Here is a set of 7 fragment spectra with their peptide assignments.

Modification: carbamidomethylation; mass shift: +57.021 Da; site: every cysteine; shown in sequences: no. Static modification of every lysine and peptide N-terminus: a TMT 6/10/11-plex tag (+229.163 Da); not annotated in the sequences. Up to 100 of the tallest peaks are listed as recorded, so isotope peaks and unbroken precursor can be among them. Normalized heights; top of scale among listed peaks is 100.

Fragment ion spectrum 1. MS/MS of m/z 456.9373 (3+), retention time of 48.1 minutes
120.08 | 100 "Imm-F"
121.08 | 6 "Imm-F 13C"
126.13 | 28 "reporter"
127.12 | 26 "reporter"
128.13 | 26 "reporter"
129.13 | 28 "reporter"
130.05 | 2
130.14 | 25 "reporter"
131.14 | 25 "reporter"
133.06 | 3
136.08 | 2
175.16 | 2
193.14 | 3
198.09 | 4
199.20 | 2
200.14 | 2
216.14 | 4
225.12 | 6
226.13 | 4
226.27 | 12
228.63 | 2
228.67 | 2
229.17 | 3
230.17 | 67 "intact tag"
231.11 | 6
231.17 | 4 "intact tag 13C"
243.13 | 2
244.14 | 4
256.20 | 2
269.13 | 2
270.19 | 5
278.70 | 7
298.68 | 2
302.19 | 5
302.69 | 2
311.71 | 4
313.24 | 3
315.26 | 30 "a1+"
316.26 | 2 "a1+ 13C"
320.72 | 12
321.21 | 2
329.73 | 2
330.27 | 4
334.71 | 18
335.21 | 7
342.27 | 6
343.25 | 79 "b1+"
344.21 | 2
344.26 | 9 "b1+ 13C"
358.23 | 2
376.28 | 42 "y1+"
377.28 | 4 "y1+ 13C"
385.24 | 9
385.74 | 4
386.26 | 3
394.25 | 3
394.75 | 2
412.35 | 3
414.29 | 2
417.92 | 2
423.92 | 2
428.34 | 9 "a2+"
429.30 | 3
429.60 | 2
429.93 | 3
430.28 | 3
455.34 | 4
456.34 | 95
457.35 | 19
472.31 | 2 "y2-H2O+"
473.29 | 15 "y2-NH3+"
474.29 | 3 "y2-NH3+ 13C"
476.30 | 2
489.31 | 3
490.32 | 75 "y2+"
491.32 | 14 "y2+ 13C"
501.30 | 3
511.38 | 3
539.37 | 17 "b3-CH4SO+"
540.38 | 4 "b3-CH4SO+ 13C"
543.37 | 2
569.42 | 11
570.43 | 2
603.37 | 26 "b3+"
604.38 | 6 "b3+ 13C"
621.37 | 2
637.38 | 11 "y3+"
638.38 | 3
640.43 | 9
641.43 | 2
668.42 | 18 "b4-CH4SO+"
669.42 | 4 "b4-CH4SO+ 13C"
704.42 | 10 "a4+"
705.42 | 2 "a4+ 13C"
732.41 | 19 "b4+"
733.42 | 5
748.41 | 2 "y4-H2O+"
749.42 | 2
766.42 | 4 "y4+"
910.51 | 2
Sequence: ILM(ox)EFNK [98%]
Precursor mass error: +0.9 ppm
Bond coverage: 5 of 6

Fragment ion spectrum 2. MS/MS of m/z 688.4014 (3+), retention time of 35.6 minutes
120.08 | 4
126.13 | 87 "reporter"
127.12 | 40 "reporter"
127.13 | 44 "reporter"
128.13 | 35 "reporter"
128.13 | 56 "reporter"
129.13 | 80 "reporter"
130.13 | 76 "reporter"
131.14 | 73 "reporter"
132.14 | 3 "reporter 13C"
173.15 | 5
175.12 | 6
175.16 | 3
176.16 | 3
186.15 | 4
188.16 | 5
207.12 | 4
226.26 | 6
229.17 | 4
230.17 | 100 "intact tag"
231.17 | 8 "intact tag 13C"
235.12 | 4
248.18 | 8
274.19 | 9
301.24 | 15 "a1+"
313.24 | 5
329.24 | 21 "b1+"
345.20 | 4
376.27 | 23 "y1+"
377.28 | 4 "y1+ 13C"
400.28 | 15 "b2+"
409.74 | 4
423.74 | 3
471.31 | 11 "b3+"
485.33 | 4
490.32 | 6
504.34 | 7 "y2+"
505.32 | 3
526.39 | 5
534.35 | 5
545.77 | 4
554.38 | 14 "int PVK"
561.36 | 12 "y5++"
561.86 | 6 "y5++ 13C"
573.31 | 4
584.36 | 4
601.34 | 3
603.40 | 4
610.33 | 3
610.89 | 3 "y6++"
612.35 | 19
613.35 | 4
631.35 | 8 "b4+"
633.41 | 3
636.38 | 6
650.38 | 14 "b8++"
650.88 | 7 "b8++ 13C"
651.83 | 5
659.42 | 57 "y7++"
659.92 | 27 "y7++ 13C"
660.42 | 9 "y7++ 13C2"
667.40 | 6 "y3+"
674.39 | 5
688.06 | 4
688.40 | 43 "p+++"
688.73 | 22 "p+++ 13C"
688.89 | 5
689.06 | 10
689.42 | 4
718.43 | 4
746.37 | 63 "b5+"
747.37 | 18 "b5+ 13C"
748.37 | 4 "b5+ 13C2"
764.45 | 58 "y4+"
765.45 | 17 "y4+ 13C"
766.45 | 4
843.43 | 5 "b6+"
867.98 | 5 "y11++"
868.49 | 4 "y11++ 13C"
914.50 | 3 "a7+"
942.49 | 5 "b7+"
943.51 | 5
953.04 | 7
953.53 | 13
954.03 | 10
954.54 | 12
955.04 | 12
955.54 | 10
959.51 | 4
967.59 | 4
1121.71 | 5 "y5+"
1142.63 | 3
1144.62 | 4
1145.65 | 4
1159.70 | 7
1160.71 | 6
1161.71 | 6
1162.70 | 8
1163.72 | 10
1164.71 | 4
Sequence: VAACDPVKPYQK [99%]
Precursor mass error: -1.5 ppm
Bond coverage: 11 of 11

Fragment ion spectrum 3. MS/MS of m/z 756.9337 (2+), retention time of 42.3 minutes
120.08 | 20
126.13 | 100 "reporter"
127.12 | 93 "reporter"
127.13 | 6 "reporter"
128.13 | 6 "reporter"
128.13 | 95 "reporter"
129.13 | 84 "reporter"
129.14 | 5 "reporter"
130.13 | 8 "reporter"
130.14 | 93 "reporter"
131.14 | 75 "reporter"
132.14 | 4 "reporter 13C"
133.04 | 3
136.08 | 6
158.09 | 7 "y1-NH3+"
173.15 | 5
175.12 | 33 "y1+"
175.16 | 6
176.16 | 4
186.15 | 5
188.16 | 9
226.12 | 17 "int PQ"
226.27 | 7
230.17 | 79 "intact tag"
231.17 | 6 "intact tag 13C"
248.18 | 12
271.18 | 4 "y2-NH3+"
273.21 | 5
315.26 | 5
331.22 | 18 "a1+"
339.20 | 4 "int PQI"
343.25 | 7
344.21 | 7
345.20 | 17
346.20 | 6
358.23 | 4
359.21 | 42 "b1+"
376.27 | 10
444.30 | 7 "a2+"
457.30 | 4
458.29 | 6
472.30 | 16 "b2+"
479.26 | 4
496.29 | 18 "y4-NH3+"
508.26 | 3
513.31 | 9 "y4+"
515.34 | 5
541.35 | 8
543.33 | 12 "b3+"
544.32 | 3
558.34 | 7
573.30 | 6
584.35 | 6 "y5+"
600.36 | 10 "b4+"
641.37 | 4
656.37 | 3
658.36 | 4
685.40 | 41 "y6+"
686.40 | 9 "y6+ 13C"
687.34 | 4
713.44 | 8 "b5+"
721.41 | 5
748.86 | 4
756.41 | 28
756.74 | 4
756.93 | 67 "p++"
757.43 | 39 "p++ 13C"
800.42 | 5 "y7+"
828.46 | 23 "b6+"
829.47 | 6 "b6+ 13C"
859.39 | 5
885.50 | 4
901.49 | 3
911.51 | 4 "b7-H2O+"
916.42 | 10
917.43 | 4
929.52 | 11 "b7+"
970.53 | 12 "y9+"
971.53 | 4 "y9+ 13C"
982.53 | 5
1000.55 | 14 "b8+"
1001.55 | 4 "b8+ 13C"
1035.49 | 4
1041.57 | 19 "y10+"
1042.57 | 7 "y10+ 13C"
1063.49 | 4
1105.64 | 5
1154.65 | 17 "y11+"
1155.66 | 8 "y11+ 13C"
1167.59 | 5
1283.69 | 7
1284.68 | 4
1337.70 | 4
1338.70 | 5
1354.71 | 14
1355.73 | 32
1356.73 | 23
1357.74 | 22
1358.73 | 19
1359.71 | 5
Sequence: EIAGLDTAPQIR [99%]
Precursor mass error: +1.2 ppm
Bond coverage: 9 of 11

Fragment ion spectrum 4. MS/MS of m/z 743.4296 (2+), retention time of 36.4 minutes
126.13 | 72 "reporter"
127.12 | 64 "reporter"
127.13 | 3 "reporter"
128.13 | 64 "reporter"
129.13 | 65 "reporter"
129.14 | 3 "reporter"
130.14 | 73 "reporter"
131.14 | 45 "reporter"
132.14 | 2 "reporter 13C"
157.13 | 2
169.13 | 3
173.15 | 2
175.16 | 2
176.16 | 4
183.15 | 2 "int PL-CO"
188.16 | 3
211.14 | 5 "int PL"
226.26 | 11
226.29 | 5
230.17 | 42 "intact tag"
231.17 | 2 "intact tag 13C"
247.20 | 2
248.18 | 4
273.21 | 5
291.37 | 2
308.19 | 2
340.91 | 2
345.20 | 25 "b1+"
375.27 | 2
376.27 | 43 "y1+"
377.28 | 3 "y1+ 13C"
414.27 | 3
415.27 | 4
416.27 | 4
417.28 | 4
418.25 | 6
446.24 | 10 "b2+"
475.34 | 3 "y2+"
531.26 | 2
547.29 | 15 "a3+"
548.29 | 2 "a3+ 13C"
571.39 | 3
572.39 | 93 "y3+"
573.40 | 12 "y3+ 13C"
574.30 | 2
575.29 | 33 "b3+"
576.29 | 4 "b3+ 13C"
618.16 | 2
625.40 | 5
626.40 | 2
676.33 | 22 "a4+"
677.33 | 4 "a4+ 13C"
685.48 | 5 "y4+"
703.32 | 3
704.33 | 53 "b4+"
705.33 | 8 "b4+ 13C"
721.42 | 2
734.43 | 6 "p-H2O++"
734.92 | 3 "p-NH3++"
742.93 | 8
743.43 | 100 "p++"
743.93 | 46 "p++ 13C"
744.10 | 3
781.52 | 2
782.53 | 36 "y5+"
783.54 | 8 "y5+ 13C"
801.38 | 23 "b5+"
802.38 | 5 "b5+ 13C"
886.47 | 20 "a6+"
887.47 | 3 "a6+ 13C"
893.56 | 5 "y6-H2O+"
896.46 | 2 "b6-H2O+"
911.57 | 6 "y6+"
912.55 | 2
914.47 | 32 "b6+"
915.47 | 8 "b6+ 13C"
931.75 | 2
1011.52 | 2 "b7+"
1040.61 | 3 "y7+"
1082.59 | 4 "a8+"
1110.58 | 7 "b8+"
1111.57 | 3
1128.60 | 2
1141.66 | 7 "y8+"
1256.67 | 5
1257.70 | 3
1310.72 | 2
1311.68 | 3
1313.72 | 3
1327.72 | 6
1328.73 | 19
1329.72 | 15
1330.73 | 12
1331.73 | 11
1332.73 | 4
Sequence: DTEEPLPVK [99%]
Precursor mass error: -3.1 ppm
Bond coverage: 8 of 8

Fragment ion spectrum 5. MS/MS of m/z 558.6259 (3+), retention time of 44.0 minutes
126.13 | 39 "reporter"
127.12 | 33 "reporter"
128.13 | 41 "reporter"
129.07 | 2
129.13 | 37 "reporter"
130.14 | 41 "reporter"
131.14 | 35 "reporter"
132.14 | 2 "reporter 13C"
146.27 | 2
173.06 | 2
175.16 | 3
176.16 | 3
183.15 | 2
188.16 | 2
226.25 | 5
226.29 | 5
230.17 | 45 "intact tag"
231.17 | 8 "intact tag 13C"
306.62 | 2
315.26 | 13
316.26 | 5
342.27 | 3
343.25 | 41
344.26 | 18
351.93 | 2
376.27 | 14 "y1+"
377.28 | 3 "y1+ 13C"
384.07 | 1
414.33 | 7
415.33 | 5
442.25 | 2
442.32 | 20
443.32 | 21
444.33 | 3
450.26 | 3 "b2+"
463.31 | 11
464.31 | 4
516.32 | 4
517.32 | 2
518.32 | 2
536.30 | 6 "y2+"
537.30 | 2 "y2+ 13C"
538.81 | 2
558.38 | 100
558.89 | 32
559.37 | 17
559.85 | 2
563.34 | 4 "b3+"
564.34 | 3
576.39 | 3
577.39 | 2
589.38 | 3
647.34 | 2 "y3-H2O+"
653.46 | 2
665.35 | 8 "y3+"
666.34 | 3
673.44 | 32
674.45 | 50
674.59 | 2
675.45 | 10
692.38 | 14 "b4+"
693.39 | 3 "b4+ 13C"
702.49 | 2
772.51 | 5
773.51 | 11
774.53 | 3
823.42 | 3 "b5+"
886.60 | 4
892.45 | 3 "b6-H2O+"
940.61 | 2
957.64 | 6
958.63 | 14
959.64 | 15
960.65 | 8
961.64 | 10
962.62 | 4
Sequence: GYLEMSVECK [90%]
Precursor mass error: -0.7 ppm
Bond coverage: 7 of 9

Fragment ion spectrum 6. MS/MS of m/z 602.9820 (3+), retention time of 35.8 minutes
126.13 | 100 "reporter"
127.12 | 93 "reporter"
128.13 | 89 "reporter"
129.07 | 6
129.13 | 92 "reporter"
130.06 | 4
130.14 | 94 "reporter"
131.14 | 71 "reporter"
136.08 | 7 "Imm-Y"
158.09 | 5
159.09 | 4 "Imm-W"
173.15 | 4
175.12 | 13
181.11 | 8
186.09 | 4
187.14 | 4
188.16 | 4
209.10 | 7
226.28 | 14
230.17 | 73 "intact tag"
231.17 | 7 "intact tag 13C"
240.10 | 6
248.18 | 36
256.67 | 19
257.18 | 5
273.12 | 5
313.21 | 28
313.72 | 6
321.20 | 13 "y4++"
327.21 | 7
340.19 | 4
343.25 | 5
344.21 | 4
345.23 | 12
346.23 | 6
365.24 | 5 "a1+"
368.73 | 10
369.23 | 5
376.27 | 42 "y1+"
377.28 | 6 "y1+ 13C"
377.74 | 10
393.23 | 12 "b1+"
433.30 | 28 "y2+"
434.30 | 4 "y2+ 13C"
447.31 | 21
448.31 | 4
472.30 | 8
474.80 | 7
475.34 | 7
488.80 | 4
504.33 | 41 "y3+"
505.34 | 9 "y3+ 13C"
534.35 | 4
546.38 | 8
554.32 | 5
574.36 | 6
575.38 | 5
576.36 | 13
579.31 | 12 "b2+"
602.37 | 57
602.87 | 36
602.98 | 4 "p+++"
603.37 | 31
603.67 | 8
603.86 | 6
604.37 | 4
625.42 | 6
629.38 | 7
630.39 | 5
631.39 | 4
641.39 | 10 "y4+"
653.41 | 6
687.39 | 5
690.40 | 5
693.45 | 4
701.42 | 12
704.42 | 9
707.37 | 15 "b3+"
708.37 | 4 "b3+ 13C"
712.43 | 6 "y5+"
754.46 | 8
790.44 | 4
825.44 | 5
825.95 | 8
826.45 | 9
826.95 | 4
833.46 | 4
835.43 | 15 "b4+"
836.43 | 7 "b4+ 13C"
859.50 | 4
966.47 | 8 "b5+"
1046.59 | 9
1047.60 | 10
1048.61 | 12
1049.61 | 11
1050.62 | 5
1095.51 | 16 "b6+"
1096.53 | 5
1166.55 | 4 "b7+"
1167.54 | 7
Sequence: YWQQMEAHAGK [99%]
Precursor mass error: -2.6 ppm
Bond coverage: 10 of 10

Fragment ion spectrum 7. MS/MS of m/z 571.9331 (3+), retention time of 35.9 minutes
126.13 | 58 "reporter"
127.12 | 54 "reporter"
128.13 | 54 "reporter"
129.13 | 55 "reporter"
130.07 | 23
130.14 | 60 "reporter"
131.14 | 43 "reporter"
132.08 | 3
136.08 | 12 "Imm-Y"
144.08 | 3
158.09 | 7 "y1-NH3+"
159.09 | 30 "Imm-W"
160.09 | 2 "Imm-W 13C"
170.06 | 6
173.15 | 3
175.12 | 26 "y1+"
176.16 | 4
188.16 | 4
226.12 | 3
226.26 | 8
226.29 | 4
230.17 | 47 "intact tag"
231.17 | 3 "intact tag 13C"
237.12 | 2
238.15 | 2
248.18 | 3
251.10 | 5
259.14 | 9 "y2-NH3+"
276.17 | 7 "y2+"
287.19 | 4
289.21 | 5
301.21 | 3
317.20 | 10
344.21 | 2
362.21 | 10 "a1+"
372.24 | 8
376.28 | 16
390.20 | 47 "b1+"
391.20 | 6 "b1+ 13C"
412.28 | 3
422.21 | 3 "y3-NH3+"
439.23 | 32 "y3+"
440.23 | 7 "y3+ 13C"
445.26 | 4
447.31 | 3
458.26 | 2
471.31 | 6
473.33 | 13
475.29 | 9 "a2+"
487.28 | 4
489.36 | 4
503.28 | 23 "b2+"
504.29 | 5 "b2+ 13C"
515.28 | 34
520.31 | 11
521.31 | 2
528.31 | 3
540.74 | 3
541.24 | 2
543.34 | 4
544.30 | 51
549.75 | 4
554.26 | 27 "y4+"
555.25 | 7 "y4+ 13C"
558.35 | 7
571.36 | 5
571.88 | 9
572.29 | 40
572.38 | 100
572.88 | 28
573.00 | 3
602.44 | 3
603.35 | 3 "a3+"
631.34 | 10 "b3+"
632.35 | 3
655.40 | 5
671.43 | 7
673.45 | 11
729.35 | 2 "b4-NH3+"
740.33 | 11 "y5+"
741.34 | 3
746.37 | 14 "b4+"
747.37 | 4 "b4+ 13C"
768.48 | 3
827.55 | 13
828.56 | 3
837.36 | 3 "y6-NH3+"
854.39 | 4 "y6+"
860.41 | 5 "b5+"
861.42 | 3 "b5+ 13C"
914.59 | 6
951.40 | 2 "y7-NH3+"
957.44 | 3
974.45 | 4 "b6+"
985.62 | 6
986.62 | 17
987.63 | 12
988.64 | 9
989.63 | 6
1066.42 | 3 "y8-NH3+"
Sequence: CLQDNNWDYTR [99%]
Precursor mass error: -0.3 ppm
Bond coverage: 10 of 10

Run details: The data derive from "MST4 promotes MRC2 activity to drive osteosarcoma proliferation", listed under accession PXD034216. Biological source: Homo sapiens. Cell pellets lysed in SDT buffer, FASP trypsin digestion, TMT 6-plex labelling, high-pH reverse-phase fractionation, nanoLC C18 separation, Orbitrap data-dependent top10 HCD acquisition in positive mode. Conditions of this sample: strain: SaOS-2; material: osteosarcoma cells; tmt mix: MST4 overexpression and empty vector control, three replicates each. Proteins were subjected to digestion with trypsin. Instrument and fragmentation method: Orbitrap Fusion, HCD.